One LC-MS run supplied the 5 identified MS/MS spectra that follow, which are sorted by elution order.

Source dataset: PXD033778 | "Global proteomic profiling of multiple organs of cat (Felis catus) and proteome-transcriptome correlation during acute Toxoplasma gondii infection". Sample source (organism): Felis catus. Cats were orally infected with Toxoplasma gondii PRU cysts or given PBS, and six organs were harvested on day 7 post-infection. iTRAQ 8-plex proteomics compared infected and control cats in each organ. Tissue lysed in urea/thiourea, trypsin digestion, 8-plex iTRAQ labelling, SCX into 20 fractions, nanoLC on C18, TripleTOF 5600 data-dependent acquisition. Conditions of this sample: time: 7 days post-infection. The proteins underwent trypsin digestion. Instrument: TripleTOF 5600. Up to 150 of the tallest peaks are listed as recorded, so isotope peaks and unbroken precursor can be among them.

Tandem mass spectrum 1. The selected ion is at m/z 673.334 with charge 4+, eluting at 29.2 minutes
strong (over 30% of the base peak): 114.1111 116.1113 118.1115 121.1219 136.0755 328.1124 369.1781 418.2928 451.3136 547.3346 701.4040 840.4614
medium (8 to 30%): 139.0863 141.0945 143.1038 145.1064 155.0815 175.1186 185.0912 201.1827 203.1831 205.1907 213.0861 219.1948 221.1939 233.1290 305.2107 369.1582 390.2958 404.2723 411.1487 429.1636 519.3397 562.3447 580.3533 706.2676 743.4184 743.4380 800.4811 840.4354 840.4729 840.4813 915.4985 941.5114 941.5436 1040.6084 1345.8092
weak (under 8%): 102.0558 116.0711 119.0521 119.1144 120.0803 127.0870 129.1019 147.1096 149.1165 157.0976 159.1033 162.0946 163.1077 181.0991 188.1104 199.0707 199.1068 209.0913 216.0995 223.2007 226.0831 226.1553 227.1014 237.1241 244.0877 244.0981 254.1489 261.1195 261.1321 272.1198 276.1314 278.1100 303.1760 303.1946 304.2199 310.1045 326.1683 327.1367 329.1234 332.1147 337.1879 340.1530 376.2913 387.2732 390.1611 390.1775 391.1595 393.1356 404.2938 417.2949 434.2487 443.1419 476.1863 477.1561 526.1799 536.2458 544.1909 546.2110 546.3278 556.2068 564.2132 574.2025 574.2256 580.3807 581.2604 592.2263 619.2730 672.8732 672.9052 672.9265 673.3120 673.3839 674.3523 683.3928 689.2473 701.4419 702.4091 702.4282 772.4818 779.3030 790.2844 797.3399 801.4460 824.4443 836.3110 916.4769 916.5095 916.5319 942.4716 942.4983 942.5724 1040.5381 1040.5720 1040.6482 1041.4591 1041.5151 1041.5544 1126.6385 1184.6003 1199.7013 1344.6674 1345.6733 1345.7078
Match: [iTRAQ8plex]-IEPGVDPDDTYNETPYEK[iTRAQ8plex] 99%
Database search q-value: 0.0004
Residues the ladder does not order: P3-G4, P7-Y11, N12-E13
Matched peaks: y1 (451.3136) | y2 (580.3533) | y3 (743.4184) | y4 (840.4729) | y5 (941.5114) | y7 (1184.6003) | b1 (418.2928) | b2 (547.3346) | b4 (701.4040) | b5 (800.4811) | b6 (915.4985) | y2-H2O (562.3447) | b4-H2O (683.3928) | a1 (390.2958) | a2 (519.3397) | a5 (772.4818) | internal PGV (254.1489) | internal GVD (272.1198) | internal DPD (328.1124) | internal PYE (390.1611) | imm Y (136.0755) | whole tag (305.2107) | reporter (114.1111) | reporter (116.1113) | reporter (118.1115) | reporter (119.1144) | reporter (121.1219) | b4 13C (702.4091) | b6 13C (916.5095)

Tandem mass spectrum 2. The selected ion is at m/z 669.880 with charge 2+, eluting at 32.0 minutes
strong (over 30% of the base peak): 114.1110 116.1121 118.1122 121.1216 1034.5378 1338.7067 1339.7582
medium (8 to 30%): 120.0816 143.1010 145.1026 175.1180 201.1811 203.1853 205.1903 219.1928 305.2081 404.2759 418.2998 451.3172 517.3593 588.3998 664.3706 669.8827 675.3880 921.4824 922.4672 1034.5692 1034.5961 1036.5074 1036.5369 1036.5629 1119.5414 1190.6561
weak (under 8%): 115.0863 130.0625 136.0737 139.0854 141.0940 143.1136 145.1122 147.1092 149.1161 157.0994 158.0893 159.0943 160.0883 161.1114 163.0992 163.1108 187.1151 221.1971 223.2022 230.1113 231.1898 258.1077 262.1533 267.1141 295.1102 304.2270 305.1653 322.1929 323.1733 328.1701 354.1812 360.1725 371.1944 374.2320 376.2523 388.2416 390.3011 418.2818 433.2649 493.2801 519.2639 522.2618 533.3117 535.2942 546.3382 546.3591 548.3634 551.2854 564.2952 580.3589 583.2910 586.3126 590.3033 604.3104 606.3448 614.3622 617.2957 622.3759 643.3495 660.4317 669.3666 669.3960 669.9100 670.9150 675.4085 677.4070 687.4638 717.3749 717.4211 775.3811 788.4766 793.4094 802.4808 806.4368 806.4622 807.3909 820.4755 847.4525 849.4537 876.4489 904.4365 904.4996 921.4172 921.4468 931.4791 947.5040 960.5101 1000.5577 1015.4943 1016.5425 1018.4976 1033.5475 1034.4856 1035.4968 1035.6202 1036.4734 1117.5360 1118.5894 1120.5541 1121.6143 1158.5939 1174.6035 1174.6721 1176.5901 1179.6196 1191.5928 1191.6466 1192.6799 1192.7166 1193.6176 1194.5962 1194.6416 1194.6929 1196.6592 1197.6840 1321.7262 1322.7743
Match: [iTRAQ8plex]-IQEIQTFR 90%
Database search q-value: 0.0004
Residues the ladder does not order: Q5-T6
Matched peaks: y1 (175.1180) | y2 (322.1929) | y4 (551.2854) | y5 (664.3706) | y6 (793.4094) | y7 (921.4824) | b1 (418.2998) | b2 (546.3591) | b3 (675.3880) | b4 (788.4766) | y1-NH3 (158.0893) | y7-NH3 (904.4365) | b6-NH3 (1000.5577) | a1 (390.3011) | p++ (669.8827) | whole tag (305.2081) | reporter (114.1110) | reporter (116.1121) | reporter (118.1122) | reporter (121.1216)

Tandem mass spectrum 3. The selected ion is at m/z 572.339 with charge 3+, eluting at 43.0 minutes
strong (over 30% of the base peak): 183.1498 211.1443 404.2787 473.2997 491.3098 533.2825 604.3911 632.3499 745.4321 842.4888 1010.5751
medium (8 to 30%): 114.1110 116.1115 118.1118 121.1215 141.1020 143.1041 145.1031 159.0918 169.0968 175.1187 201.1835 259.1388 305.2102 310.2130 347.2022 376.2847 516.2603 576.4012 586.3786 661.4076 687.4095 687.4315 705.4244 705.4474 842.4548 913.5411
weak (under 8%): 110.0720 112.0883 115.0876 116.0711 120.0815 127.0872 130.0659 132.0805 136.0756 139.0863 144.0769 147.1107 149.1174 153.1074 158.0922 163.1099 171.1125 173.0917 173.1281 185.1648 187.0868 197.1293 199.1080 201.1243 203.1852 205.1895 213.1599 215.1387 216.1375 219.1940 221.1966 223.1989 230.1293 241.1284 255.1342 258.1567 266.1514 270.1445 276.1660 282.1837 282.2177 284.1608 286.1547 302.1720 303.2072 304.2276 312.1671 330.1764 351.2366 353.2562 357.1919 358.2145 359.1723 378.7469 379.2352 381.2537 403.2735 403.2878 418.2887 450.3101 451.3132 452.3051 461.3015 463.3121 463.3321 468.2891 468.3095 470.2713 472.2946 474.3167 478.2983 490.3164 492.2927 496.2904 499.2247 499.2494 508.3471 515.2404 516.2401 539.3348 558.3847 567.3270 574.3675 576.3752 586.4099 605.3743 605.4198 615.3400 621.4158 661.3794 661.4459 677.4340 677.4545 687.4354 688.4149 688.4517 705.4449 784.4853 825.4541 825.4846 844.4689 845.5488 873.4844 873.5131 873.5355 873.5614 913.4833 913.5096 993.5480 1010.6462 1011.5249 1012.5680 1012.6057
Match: [iTRAQ8plex]-VSLTPAPLVWATR 99%
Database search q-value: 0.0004
Residues the ladder does not order: none
Matched peaks: y1 (175.1187) | y2 (276.1660) | y3 (347.2022) | y4 (533.2825) | y5 (632.3499) | y6 (745.4321) | y7 (842.4888) | y8 (913.5096) | y9 (1010.5751) | b1 (404.2787) | b2 (491.3098) | b3 (604.3911) | b4 (705.4449) | b6 (873.5355) | y1-NH3 (158.0922) | y2-H2O (258.1567) | y2-NH3 (259.1388) | y3-NH3 (330.1764) | y4-NH3 (516.2603) | y7-NH3 (825.4541) | y9-NH3 (993.5480) | b2-H2O (473.2997) | b3-H2O (586.3786) | b4-H2O (687.4354) | b5-H2O (784.4853) | a1 (376.2847) | a2 (463.3121) | a3 (576.4012) | internal PA-CO (141.1020) | internal PA (169.0968) | internal TP-CO (171.1125) | internal AT (173.0917) | internal SL-CO (173.1281) | internal PL-CO (183.1498) | internal LV-CO (185.1648) | internal LT-H2O (197.1293) | internal TP (199.1080) | internal SL (201.1243) | internal PL (211.1443) | internal LV (213.1599) | internal LT (215.1387) | internal PAP (266.1514) | internal TPA (270.1445) | internal SLT-H2O (284.1608) | internal VW (286.1547) | internal SLT (302.1720) | internal PLV (310.2130) | internal VWA (357.1919) | internal WAT (359.1723) | internal PAPL (379.2352) | internal LVWA (470.2713) | internal PAPLV (478.2983) | internal PLVW (496.2904) | internal PLVWA (567.3270) | imm R-NH3 (112.0883) | imm W (159.0918) | whole tag (305.2102) | reporter (114.1110) | reporter (116.1115) | reporter (118.1118) | reporter (121.1215)

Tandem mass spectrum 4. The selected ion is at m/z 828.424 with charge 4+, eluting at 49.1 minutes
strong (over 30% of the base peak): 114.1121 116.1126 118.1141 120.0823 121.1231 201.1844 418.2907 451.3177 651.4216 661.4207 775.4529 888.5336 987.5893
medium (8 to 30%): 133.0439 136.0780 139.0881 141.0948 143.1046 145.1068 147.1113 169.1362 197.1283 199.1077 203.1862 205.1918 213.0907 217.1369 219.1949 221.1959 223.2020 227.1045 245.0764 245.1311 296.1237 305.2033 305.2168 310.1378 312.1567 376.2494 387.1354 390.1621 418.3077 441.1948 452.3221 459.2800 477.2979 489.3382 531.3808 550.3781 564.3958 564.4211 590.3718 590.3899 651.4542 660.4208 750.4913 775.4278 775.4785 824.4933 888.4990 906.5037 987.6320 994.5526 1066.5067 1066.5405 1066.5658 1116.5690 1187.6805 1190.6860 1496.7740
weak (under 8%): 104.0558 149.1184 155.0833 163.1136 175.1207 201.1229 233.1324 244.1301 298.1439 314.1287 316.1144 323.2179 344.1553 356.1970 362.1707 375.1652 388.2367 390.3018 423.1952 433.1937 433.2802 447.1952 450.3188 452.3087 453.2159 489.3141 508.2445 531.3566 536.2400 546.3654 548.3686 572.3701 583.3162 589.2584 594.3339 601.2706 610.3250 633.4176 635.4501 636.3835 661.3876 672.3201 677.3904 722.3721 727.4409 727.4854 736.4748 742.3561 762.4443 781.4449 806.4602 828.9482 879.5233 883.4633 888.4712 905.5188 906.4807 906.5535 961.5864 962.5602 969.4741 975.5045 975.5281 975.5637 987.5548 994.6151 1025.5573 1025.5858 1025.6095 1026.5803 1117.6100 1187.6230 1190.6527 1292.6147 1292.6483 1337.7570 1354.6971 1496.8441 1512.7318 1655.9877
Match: [iTRAQ8plex]-ATIANMC[Carbamidomethyl]PEYGATAAFFPVDEVSIK[iTRAQ8plex] 99%
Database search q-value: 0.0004
Residues the ladder does not order: P8-E9, Y10-G11, A12-F16, P18-V19, D20-E21
Matched peaks: y1 (451.3177) | y2 (564.3958) | y3 (651.4216) | y4 (750.4913) | y6 (994.5526) | y8 (1190.6860) | y9 (1337.7570) | b1 (376.2494) | b2 (477.2979) | b3 (590.3899) | b4 (661.4207) | b5 (775.4529) | b6 (906.5037) | b7 (1066.5405) | b9 (1292.6147) | b11 (1512.7318) | y3-H2O (633.4176) | b2-H2O (459.2800) | b3-H2O (572.3701) | b6-H2O (888.4990) | internal ATA (244.1301) | internal PVD (312.1567) | internal PEY (390.1621) | internal PVDE (441.1948) | imm C(cam) (133.0439) | imm Y (136.0780) | reporter (114.1121) | reporter (116.1126) | reporter (118.1141) | y1 13C (452.3221)

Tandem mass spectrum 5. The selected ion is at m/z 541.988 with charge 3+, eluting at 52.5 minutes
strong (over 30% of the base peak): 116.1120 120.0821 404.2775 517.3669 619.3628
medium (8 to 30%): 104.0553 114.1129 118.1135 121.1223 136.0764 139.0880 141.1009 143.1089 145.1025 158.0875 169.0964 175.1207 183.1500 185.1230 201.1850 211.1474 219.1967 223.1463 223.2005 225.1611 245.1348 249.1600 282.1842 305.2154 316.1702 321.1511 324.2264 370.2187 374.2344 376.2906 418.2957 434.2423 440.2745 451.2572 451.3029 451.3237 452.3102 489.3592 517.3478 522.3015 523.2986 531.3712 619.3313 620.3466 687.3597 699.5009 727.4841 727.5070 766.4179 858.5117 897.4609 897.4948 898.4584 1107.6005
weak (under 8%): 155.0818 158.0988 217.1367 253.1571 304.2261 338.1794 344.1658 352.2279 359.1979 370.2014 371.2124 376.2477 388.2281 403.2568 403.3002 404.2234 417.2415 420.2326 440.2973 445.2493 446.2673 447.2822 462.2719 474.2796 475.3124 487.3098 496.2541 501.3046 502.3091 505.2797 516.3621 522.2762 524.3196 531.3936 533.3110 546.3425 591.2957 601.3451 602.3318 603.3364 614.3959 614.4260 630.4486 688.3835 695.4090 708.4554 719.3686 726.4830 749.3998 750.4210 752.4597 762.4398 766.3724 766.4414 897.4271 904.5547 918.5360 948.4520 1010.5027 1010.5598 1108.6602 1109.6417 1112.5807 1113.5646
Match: [iTRAQ8plex]-VLPIMFPALYR 99%
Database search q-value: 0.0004
Residues the ladder does not order: A8-L9
Matched peaks: y1 (175.1207) | y2 (338.1794) | y4 (522.3015) | y5 (619.3628) | y6 (766.4179) | y7 (897.4609) | y8 (1010.5598) | y9 (1107.6005) | b1 (404.2775) | b2 (517.3669) | b3 (614.4260) | b4 (727.5070) | y2-NH3 (321.1511) | y3-NH3 (434.2423) | y4-NH3 (505.2797) | y5-NH3 (602.3318) | y6-NH3 (749.3998) | a1 (376.2906) | internal PAL (282.1842) | internal LPI (324.2264) | imm M (104.0553) | imm Y (136.0764) | whole tag (305.2154) | reporter (114.1129) | reporter (116.1120) | reporter (118.1135) | reporter (121.1223)